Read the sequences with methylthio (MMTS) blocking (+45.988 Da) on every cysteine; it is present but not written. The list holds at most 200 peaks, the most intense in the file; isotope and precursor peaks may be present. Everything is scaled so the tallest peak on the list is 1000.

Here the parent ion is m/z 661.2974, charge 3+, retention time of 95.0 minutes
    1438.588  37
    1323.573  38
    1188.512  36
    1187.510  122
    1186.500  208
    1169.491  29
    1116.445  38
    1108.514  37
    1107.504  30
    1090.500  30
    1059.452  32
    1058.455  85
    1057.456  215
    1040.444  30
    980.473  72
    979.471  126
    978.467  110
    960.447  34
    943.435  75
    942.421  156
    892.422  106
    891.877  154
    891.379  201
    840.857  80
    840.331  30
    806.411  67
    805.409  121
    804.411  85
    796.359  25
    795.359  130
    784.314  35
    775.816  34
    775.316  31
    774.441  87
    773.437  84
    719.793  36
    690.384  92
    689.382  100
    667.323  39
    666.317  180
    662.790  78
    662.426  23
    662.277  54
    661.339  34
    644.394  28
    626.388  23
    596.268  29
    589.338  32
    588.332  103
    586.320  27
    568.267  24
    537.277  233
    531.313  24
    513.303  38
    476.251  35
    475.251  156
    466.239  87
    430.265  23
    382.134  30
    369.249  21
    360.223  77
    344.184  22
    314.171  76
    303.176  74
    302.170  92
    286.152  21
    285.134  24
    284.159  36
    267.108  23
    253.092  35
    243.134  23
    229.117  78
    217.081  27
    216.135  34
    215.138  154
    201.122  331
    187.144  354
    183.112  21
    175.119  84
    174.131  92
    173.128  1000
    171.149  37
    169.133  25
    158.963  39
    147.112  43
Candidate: SLTIEDHEDFEEAYQR
Confidence: secure
Also possible: none close
Modifications: none; Theoretical neutral mass: 1980.8701 Da; Error: +0.1 ppm; Matched intensity: 62%; Bond coverage: 12 of 15; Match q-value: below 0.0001; Protein's organism: Saccharomyces cerevisiae; Order taken from the database: S1-L2, D6-H7, Y14-Q15
Annotation:
175.119,y1
466.239,y3
537.277,y4
666.317,y5
795.359,y6
942.421,y7
1057.456,y8
1186.500,y9
1438.588,y11
719.793,y11++
784.314,y12++
840.857,y13++
891.379,y14++
201.122,b2
302.170,b3
1040.444,b9
286.152,y2-NH3
775.316,y12-H2O++
183.112,b2-H2O
284.159,b3-H2O
173.128,a2
187.144,int. LT-CO
215.138,int. LT
243.134,int. IE
253.092,int. DH
267.108,int. HE
382.134,int. EDH
174.131,a2 isotope
667.323,y5 isotope
775.816,y12-H2O++ isotope
796.359,y6 isotope
891.877,y14++ isotope
1058.455,y8 isotope
1059.452,y8 2nd isotope
1187.510,y9 isotope
1188.512,y9 2nd isotope

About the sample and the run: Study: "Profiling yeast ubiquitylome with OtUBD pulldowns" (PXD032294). The origin of the sample is Saccharomyces cerevisiae. Experimental condition: material: whole cell lysate, affinity pulldown eluate; medium: YPD; time: mid-exponential phase. The sample was digested using trypsin. Run on Q Exactive.